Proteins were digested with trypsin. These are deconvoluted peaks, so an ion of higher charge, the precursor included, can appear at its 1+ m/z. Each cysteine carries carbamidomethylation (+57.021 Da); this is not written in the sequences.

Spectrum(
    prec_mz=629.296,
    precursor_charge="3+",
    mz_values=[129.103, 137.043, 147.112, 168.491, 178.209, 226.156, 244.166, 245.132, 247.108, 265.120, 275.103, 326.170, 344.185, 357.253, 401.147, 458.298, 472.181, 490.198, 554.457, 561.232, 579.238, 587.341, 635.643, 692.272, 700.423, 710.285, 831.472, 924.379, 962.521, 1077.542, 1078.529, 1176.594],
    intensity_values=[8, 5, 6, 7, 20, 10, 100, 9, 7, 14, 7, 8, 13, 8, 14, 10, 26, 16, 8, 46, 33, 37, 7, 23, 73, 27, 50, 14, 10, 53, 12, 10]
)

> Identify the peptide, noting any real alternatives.
EYGSAAMVDMMLETLPK (confidence 0.99)

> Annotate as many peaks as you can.
129.103 = y1-H2O; 147.112 = y1; 226.156 = y2-H2O; 244.166 = y2; 245.132 = int ML; 265.120 = a2; 275.103 = b2-H2O; 326.170 = int LET-H2O; 344.185 = int LET; 357.253 = y3; 458.298 = y4; 490.198 = b5-H2O; 561.232 = b6-H2O; 579.238 = b6; 587.341 = y5; 692.272 = b7-H2O; 700.423 = y6; 710.285 = b7; 831.472 = y7; 924.379 = b9; 962.521 = y8; 1077.542 = y9; 1176.594 = y10

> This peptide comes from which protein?
Flotillin-1 isoform X1 (LOC118265191, A0A9R0CYI4, Spodoptera frugiperda), residues 350 to 366 (not unique: other genes encoding it, 1).

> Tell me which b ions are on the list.
b6, b7 and b9.

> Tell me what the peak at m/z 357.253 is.
m/z 357.253 is y3: the last 3 residues (LPK), charge 1+.

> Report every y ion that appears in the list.
y1, y2, y3, y4, y5, y6, y7, y8, y9 and y10.